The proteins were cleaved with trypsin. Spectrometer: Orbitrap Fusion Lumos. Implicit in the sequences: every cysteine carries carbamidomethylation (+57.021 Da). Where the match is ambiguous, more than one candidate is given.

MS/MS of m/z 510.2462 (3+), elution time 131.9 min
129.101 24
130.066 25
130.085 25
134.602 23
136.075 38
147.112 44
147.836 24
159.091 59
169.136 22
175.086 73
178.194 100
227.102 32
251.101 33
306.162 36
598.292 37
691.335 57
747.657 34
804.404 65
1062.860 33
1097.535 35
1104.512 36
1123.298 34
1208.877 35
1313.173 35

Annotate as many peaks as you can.
147.112 -> y1, 804.404 -> y6, 598.292 -> y9^2, 691.335 -> y10^2, 1104.512 -> b8, 129.101 -> y1-18, 130.085 -> y1-17, 306.162 -> a2, 136.075 -> imm Y, 159.091 -> imm W

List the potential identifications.
1) FWDYLHEIFMK, confident

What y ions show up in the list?
y1, y6, y9 and y10.

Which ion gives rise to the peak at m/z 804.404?
m/z: 804.404 | Ion: y6 | Description: the last 6 residues (HEIFMK), charge 1+

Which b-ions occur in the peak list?
b8.